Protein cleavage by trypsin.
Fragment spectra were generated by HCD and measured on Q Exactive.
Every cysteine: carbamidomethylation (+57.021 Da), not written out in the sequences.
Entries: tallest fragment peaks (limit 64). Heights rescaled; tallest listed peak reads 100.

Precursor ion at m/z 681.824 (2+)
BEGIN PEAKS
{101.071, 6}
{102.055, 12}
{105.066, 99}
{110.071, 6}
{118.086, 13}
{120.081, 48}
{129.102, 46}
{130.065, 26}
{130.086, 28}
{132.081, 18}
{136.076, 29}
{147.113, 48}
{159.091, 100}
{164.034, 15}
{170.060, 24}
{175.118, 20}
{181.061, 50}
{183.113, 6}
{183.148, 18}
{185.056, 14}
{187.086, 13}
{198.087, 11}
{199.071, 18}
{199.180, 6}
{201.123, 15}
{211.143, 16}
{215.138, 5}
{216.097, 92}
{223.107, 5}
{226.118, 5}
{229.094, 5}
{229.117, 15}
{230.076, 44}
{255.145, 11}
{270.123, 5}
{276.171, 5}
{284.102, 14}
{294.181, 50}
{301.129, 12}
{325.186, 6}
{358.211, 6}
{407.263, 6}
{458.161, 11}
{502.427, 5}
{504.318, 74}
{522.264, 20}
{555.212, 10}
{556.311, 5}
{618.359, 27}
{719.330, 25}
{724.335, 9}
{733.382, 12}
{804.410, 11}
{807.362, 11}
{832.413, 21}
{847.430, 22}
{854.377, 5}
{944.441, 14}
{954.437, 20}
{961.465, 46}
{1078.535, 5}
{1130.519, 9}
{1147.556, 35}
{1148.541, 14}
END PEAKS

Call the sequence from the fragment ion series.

The 2+ precursor ion, m/z 681.824, has neutral mass 1361.633 Da.

The y series goes from the C-terminus, and its starting value is water plus a proton (19.018):
y1 147.113: +128.095 = K
y2 294.181: +147.068 = F
y3 407.263: +113.082 = L/I
y4 504.318: +97.055 = P
y5 618.359: +114.041 = N
y6 733.382: +115.023 = D
y7 847.430: +114.048 = N
y8 961.465: +114.035 = N
y9 1147.556: +186.091 = W
Step from the last y ion to MH+: 215.08 = a gap, perhaps N + T, or Q + S

What the steps support is [215.08]WNNDNPLFK; they leave the rest open. Read L as L or I.

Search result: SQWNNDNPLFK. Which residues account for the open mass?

215.08 Da is SQ, whose residues add up to 215.091.
Total: 1361.636 Da calculated, 1361.633 Da from the precursor.

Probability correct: 0.99
Assignments: 159.091: immonium W; 216.097: b2; 504.318: y4; 294.181: y2; 147.113: y1; 120.081: immonium F; 129.102: y1-H2O; 961.465: y8; 230.076: ND internal; 1147.556: y9; 130.086: y1-NH3; 618.359: y5; 847.430: y7; 183.148: PL-CO internal; 199.071: b2-NH3; 211.143: PL internal; 944.441: y8-NH3; 733.382: y6; 301.129: WN internal; 198.087: b2-H2O; 458.161: NNDN internal; 1130.519: y9-NH3; 407.263: y3; 325.186: NPL internal; 101.071: immonium Q; 358.211: PLF internal; 229.094: NN internal; 276.171: y2-H2O